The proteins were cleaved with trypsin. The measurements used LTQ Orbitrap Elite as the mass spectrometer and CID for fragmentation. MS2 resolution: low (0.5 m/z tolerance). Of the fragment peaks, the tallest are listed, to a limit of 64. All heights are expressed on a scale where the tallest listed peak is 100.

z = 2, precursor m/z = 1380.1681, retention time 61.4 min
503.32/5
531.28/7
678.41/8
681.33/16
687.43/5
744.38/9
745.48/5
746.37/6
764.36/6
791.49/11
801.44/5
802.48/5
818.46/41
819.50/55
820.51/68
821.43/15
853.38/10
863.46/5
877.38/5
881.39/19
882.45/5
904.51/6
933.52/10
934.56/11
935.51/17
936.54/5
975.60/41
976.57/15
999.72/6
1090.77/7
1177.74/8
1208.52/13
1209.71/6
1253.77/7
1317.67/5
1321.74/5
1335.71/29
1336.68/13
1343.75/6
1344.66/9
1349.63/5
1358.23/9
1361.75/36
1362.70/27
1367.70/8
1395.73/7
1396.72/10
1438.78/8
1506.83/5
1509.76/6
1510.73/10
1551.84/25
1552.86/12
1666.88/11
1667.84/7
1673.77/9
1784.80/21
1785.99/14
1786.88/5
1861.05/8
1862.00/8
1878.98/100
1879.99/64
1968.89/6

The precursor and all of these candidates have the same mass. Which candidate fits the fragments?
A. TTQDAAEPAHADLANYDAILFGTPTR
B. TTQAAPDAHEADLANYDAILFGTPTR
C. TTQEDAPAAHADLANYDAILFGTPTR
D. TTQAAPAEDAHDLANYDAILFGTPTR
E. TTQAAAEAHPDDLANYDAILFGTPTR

Option E: TTQAAAEAHPDDLANYDAILFGTPTR. Match counts for b and y ions: 16 for A, 17 for B, 16 for C, 16 for D and 19 for E.

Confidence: high, 99%
Peaks accounted for:
y5	531.28
y6	678.41
b8	744.38
b8 13C	745.48
y7	791.49
a9	853.38
b9-H2O	863.46
b9	881.39
b9 13C	882.45
y8	904.51
y9	975.60
y9 13C	976.57
y10	1090.77
b12	1208.52
b12 13C	1209.71
y11	1253.77
b13	1321.74
y12-H2O	1349.63
y12	1367.70
y13	1438.78
b15	1506.83
y14	1551.84
y14 13C	1552.86
y15	1666.88
y15 13C	1667.84
b17	1784.80
b17 13C	1785.99
y17	1878.98
y17 13C	1879.99
b19	1968.89